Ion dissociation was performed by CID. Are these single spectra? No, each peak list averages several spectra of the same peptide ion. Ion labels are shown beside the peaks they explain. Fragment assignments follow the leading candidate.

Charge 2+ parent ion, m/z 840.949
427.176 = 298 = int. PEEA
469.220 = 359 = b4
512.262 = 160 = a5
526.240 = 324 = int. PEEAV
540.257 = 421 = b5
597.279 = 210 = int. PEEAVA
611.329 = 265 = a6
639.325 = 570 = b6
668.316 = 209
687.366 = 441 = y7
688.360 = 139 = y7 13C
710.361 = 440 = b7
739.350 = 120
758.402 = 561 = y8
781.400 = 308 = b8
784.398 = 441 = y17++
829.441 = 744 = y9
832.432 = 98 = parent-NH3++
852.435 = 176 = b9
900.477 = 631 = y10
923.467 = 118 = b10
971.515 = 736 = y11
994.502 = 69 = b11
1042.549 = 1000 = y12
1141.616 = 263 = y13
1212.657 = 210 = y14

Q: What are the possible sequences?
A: LPEEAVAAAAAGEAIAAR
Match probability: 99%

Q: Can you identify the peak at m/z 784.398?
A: You are looking at y17++ at m/z 784.398, which corresponds to the last 17 residues (PEEAVAAAAAGEAIAAR), charge 2+.

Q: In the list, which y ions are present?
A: y7, y8, y9, y10, y11, y12, y13, y14 and y17.

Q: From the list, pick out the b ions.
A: b4, b5, b6, b7, b8, b9, b10 and b11.

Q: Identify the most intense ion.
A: For m/z 1042.549, the assignment is y12: the last 12 residues (AAAAAGEAIAAR), charge 1+.